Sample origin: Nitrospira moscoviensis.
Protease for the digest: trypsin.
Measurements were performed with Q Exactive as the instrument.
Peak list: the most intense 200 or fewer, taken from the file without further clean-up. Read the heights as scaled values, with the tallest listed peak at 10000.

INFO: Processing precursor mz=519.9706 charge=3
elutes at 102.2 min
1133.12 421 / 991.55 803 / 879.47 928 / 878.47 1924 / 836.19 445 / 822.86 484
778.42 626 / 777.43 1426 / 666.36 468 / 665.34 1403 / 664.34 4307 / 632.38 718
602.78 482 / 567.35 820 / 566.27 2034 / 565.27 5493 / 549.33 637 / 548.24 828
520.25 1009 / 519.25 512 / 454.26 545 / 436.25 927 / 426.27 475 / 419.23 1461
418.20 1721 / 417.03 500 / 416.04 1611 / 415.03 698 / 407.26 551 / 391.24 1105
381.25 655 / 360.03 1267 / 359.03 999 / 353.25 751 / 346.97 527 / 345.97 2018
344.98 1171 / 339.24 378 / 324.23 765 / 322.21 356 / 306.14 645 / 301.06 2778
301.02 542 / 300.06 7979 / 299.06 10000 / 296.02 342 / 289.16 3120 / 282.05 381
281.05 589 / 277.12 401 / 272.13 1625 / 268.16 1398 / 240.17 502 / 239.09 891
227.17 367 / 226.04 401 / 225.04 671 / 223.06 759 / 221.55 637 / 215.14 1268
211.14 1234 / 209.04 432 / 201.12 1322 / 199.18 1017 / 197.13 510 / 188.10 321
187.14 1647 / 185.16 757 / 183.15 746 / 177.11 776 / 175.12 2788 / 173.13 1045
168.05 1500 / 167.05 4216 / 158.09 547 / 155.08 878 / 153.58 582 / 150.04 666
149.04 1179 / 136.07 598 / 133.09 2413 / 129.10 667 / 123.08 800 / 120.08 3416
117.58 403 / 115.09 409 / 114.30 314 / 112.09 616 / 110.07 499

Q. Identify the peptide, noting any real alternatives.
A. ISVGPLITLVFENR
Confidence in the match: 99%

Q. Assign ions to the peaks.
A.
565.27 y(4)
664.34 y(5)
120.08 immonium F
289.16 y(2)
175.12 y(1)
566.27 y(4) isotope
878.47 y(7)
418.20 y(3)
272.13 y(2)-NH3
777.43 y(6)
665.34 y(5) isotope
268.16 GPL internal
201.12 b(2)
173.13 a(2)
879.47 y(7) isotope
436.25 b(5)-H2O
548.24 y(4)-NH3
567.35 b(6)
991.55 y(8)
324.23 PLI internal
381.25 GPLI internal
549.33 b(6)-H2O
778.42 y(6) isotope
112.09 immonium R-NH3
158.09 y(1)-NH3
454.26 b(5)
426.27 a(5)